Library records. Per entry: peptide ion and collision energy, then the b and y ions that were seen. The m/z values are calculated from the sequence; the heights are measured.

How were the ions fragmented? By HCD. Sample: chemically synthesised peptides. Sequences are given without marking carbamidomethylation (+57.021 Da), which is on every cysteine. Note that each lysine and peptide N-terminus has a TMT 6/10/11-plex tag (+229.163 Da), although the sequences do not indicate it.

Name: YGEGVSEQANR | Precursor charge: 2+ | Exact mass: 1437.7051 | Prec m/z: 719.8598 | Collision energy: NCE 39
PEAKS
175.119(100) "y1"
289.162(11) "y2"
360.199(17) "y3"
393.234(50) "b1"
450.255(28) "b2"
488.258(50) "y4"
579.298(50) "b3"
617.300(11) "y5"
636.319(56) "b4"
704.332(22) "y6"
735.387(72) "b5"
803.401(6) "y7"
822.419(44) "b6"
860.422(56) "y8"
951.462(56) "b7"
989.465(11) "y9"
1046.486(67) "y10"
1079.521(28) "b8"
1150.558(11) "b9"
1264.601(33) "b10"

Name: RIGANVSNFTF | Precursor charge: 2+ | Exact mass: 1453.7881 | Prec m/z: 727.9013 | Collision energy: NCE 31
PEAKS
166.086(15) "y1"
267.134(23) "y2"
371.232(6) "b5++"
386.271(3) "b1"
420.766(6) "b6++"
464.282(17) "b7++"
521.304(100) "b8++"
594.838(70) "b9++"
627.414(3) "b4"
645.362(66) "b10++"
741.457(9) "b5"
840.525(8) "b6"
927.557(13) "b7"
1041.600(51) "b8"
1188.669(16) "b9"
1289.716(3) "b10"

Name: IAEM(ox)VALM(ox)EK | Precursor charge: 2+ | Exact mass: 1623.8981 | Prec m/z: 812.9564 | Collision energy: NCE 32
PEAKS
343.254(100) "b1"
376.276(66) "y1"
414.291(54) "b2"
505.318(37) "y2"
543.334(78) "b3"
652.354(18) "y3"
690.369(22) "b4"
765.438(16) "y4"
789.438(19) "b5"
836.475(23) "y5"
860.475(25) "b6"
935.543(11) "y6"
973.559(19) "b7"
1082.579(3) "y7"
1120.594(3) "b8"
1211.621(3) "y8"
1249.637(3) "b9"
1282.658(9) "y9"

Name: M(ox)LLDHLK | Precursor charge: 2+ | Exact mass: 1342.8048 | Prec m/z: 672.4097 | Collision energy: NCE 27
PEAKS
371.226(1) "y4++"
376.276(55) "y1"
377.206(16) "b1"
484.311(2) "y6++"
489.360(35) "y2"
490.290(9) "b2"
603.374(7) "b3"
626.419(100) "y3"
718.401(28) "b4"
741.446(26) "y4"
854.530(19) "y5"
855.460(8) "b5"
967.614(20) "y6"

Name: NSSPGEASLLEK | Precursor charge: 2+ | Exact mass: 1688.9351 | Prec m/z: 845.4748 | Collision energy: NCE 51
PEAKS
344.213(100) "b1"
376.276(31) "y1"
431.245(65) "b2"
505.318(15) "y2"
518.277(43) "b3"
615.330(1) "b4"
618.402(8) "y3"
672.351(13) "b5"
731.486(2) "y4"
801.394(24) "b6"
818.518(1) "y5"
872.431(8) "b7"
959.463(4) "b8"

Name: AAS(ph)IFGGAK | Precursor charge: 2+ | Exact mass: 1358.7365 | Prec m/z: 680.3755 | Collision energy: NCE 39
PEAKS
301.207(100) "b1"
372.244(60) "b2"
376.276(61) "y1"
447.313(19) "y2"
504.334(28) "y3"
561.356(68) "y4"
708.424(56) "y5"
821.508(17) "y6"

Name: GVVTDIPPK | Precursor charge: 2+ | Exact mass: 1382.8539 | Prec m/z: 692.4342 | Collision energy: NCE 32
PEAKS
287.192(8) "b1"
376.276(28) "y1"
386.260(21) "b2"
473.328(16) "y2"
485.328(17) "b3"
570.381(94) "y3"
586.376(7) "b4"
683.465(32) "y4"
701.403(100) "b5"
798.492(5) "y5"
814.487(45) "b6"
899.540(10) "y6"
911.540(3) "b7"
998.608(7) "y7"
1097.677(1) "y8"

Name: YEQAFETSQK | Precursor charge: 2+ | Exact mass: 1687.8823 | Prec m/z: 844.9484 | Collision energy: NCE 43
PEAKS
376.276(72) "y1"
393.234(83) "b1"
504.334(24) "y2"
522.276(100) "b2"
591.366(34) "y3"
650.335(80) "b3"
692.414(27) "y4"
721.372(51) "b4"
821.457(13) "y5"
868.440(24) "b5"
968.525(11) "y6"
997.483(20) "b6"
1039.562(7) "y7"
1098.531(6) "b7"
1185.562(3) "b8"
1296.663(3) "y9"
1313.621(2) "b9"

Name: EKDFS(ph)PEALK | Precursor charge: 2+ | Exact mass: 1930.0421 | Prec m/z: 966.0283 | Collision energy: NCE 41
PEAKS
359.213(23) "b1"
376.276(100) "y1"
489.360(39) "y2"
560.397(44) "y3"
689.440(4) "y4"
716.471(20) "b2"
786.492(70) "y5"
831.498(91) "b3"
978.566(12) "b4"

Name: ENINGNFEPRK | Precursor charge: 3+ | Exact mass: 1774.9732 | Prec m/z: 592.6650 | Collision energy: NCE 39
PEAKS
315.218(100) "y3++"
359.213(19) "b1"
376.276(31) "y1"
453.274(2) "y5++"
473.256(25) "b2"
538.806(6) "y7++"
586.340(21) "b3"
595.828(8) "y8++"
629.430(10) "y3"
652.370(4) "y9++"
700.383(10) "b4"
700.860(6) "b10++"
709.391(17) "y10++"
757.404(10) "b5"
871.447(17) "b6"
905.541(2) "y5"
1018.516(6) "b7"
1076.605(2) "y7"
1147.558(8) "b8"
1190.648(4) "y8"

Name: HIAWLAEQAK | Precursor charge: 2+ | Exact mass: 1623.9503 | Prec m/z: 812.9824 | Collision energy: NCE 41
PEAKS
367.229(100) "b1"
376.276(73) "y1"
447.313(17) "y2"
480.313(41) "b2"
551.350(42) "b3"
575.371(13) "y3"
704.414(9) "y4"
737.430(18) "b4"
775.451(14) "y5"
850.514(8) "b5"
888.535(8) "y6"
921.551(4) "b6"
1050.593(4) "b7"
1145.652(3) "y8"

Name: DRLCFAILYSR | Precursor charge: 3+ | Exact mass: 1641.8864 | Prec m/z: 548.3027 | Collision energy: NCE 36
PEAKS
175.119(84) "y1"
251.153(29) "b2++"
262.151(14) "y2"
269.653(1) "y4++"
307.695(5) "b3++"
326.195(1) "y5++"
345.197(13) "b1"
387.710(12) "b4++"
425.214(41) "y3"
461.244(13) "b5++"
496.763(60) "b6++"
501.298(1) "b2"
538.298(90) "y4"
553.305(100) "b7++"
609.847(87) "b8++"
614.382(8) "b3"
649.856(21) "y10++"
651.382(62) "y5"
691.379(18) "b9++"
722.420(54) "y6"
734.895(16) "b10++"
774.413(4) "b4"
869.488(28) "y7"
921.481(4) "b5"
992.518(18) "b6"
1029.519(14) "y8"
1105.603(18) "b7"
1142.603(11) "y9"
1218.687(9) "b8"

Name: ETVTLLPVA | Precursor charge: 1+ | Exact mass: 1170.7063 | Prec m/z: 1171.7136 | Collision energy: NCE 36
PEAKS
286.176(3) "y3"
359.213(17) "b1"
460.260(30) "b2"
559.329(36) "b3"
660.377(100) "b4"
773.461(60) "b5"
886.545(17) "b6"

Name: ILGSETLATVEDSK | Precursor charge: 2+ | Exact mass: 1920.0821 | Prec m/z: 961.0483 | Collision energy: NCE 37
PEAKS
343.254(82) "b1"
376.276(44) "y1"
456.338(38) "b2"
463.308(100) "y2"
513.360(19) "b3"
578.335(25) "y3"
600.392(15) "b4"
707.377(25) "y4"
729.434(32) "b5"
806.446(17) "y5"
830.482(36) "b6"
907.493(24) "y6"
943.566(26) "b7"
978.531(25) "y7"
1014.603(25) "b8"
1091.615(10) "y8"
1115.651(12) "b9"
1192.662(11) "y9"
1214.719(2) "b10"
1321.705(4) "y10"
1343.762(4) "b11"
1408.737(4) "y11"
1458.789(12) "b12"
1465.758(12) "y12"
1578.842(15) "y13"